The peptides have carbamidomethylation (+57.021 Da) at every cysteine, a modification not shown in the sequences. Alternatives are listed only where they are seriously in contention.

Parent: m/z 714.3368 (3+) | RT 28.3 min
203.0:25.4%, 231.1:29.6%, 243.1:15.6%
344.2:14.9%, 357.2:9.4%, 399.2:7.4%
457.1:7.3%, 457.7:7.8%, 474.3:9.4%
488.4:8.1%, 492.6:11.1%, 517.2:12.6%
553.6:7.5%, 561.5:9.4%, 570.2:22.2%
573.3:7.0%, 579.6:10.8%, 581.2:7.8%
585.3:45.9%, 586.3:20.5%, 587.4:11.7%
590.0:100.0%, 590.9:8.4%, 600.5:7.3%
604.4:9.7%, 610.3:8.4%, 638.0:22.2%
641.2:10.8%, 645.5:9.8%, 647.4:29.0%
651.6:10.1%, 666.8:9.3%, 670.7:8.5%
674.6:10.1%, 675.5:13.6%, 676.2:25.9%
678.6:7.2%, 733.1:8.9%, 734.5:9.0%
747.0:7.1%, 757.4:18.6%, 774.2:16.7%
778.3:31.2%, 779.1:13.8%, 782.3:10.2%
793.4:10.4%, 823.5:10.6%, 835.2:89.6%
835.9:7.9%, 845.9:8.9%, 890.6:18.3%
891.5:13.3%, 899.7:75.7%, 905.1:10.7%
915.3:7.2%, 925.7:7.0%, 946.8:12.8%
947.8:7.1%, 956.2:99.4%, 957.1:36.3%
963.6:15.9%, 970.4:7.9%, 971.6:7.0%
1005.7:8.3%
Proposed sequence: MVLENFGGDGHARGDSVSHR 99%
PTMs: none; Molecular formula: C88H137N31O30S; Calculated monoisotopic mass: 2139.9868 Da; Intensity explained: 54%; Bonds covered: 15 of 19; Order not fixed by the main ion series: G14-D15, S16-V17, H19-R20
Assigned peaks:
y11(2+): 590.0
y18(2+): 956.2
y16(2+): 835.2
y17(2+): 899.7
y5: 585.3
y15(2+): 778.3
b2: 231.1
y12(2+): 647.4
y5+i: 586.3
y7: 757.4
b9: 963.6
b3: 344.2
b11(2+): 579.6
y10(2+): 561.5
b6: 734.5
y19(2+): 1005.7
y8(2+): 457.7
y3: 399.2
b18(2+): 915.3

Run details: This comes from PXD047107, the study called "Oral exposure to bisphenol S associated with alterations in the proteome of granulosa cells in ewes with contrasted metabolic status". Sample source (organism): Ovis aries. Recorded for this sample: strain: Ile-de-France; material: granulosa cells from preovulatory follicles; fraction: gel band 2. Protease used: trypsin. Note that the instrument was LTQ Orbitrap Velos. Fragment masses are of low resolution, good to about 0.5 m/z.